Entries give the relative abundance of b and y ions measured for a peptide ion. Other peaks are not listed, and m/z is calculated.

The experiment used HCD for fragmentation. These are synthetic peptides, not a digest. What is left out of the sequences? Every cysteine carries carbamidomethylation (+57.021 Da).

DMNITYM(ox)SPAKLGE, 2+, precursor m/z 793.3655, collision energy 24
148.060 (29) y1
205.082 (24) y2
247.075 (21) b2
318.166 (32) y3
361.118 (100) b3
446.261 (17) y4
474.202 (32) b4
575.249 (26) b5
614.351 (38) y6
634.786 (8) b11^2+
670.332 (21) y12^2+
691.328 (6) b12^2+
701.383 (45) y7
848.418 (31) y8
885.348 (12) b7
972.380 (9) b8
1011.482 (51) y9
1112.529 (92) y10
1225.613 (12) y11
1268.565 (6) b11
1339.656 (7) y12
1381.649 (10) b12

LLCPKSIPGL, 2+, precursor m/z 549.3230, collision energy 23
132.102 (100) y1
227.175 (21) b2
286.176 (96) y3
387.206 (32) b3
436.239 (37) y8^2+
711.440 (50) y7
812.470 (68) b7
871.471 (57) y8

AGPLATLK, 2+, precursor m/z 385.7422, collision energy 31
129.066 (15) b2
147.113 (25) y1
226.119 (8) b3
260.197 (14) y2
321.713 (100) y6^2+
339.203 (5) b4
350.224 (13) y7^2+
361.245 (14) y3
432.282 (43) y4
545.366 (47) y5
642.419 (26) y6
699.440 (17) y7

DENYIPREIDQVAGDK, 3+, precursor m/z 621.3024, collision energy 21
147.113 (1) y1
245.077 (30) b2
319.161 (1) y3
359.120 (13) b3
390.198 (2) y4
489.267 (1) y5
509.235 (1) b8^2+
522.183 (16) b4
565.777 (3) b9^2+
565.794 (3) y10^2+
614.320 (100) y11^2+
635.267 (9) b5
670.862 (47) y12^2+
732.352 (5) y7
736.854 (1) b12^2+
752.394 (41) y13^2+
809.415 (94) y14^2+
845.436 (1) y8
1017.464 (1) b8